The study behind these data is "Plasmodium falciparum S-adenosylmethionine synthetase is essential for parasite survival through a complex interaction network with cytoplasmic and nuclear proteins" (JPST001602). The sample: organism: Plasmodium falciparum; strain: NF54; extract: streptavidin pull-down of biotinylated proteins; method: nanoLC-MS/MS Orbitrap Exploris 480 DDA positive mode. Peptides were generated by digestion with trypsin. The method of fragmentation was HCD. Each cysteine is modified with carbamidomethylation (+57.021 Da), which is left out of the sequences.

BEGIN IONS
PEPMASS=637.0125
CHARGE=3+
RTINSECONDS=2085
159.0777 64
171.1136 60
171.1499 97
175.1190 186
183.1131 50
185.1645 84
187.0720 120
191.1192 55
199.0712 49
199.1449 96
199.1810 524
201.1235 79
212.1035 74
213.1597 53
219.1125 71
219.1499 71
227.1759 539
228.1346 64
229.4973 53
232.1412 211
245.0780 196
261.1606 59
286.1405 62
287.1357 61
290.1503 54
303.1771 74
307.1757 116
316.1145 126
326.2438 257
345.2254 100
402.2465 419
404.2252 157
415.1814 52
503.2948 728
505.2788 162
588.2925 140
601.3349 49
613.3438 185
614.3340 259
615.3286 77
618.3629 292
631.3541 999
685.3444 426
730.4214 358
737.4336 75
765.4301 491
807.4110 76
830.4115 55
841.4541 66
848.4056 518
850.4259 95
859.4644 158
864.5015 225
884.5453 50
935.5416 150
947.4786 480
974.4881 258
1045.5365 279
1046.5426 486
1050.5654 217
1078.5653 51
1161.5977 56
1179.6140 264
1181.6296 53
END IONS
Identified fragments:
159.08  internal TG
171.11  internal VA
175.12  y1
185.16  internal VL-CO
187.07  internal AD
213.16  internal VL
228.13  internal VQ
232.14  y2
245.08  internal DE
261.16  internal LF
286.14  internal VAD
287.14  internal QTG
307.18  y6-H2O^2
316.11  internal ADE
345.23  y3
402.25  y4
415.18  internal VADE
503.29  y5
505.28  b4
601.33  b5-NH3
613.34  y6-H2O
614.33  y6-NH3
618.36  b5
631.35  y6
730.42  y7
737.43  a6
765.43  b6
841.45  y8-H2O
859.46  y8
864.50  b7
935.54  b8
974.49  y9
1045.54  y10
1050.57  b9
1161.60  b10-H2O
1179.61  b10
Best hit: KYNVLFVADEVQTGLGR - firm, 99%
Calculated mass: 1908.0105 Da
Mass error: +2.7 ppm
Intensity explained: 60%
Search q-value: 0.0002
Measured neutral mass: 1908.016 Da
Order taken from the database: K1-V4